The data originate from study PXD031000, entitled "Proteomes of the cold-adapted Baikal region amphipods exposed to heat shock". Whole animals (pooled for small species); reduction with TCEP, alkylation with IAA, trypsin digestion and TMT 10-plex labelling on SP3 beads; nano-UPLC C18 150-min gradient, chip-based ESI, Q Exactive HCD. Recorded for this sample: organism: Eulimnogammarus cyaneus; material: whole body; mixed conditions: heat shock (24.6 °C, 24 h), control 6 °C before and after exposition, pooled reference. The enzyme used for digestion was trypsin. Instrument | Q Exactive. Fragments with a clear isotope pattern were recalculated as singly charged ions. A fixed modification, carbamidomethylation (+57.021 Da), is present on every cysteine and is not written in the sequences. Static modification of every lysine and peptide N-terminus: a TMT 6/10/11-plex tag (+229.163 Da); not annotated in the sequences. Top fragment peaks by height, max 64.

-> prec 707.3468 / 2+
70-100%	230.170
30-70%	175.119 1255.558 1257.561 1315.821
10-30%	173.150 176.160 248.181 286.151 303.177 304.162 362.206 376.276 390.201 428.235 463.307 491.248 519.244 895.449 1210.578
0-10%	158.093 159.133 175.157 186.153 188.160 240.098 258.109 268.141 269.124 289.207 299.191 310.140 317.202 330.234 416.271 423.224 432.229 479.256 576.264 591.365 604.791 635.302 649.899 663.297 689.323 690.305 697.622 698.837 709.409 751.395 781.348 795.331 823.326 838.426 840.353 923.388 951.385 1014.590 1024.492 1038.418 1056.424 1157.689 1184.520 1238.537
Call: CEGSCQSK
Certainty: 99%
Molecular formula: C50[13C]8H98N14[15N]2O20S2 | Backbone bonds with an ion: 7 of 7 | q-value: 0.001
Labelled peaks: 376.276 y1, 463.307 y2, 591.365 y3, 751.395 y4, 838.426 y5, 895.449 y6, 1024.492 y7, 390.201 b1, 519.244 b2, 576.264 b3, 663.297 b4, 823.326 b5, 951.385 b6, 1038.418 b7, 362.206 a1, 491.248 a2, 635.302 a4, 795.331 a5, 923.388 a6, 698.837 precursor-NH3 2+, 230.170 cleaved tag